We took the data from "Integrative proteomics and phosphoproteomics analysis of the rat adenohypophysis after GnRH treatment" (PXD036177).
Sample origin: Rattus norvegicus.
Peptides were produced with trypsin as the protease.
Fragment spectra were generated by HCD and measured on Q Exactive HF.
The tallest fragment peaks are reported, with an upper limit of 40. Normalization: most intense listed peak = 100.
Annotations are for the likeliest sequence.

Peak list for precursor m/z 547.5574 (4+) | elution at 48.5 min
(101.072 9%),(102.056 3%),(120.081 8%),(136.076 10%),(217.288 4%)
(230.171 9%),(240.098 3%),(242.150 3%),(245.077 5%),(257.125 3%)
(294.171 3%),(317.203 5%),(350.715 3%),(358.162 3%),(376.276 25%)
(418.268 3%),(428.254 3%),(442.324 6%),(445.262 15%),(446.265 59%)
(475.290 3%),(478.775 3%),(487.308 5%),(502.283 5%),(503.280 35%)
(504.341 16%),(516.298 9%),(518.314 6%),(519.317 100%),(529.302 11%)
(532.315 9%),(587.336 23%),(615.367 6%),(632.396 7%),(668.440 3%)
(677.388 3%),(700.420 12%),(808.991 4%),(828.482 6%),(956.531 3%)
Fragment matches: y(1) at 376.276, y(2) at 504.341, y(3) at 632.396, b(1) at 317.203, b(3) at 516.298, b(4) at 587.336, b(5) at 700.420, b(6) at 828.482, b(7) at 956.531, y(2)-NH3 at 487.308, y(3)-NH3 at 615.367, LED internal at 358.162, imm Q at 101.072, imm E at 102.056, whole tag at 230.171
Candidate sequences:
- (+229.16)-SAQALQQLEDELQQK(+229.16) (98%)
Mods: a TMT 6/10/11-plex tag on the N-terminus and a TMT 6/10/11-plex tag on K15; Calculated mass: 2186.1949 Da; Error: +2.6 ppm; Intensity explained: 31%; Cleavages seen: 9 of 14; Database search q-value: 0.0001; Observed mass: 2186.200 Da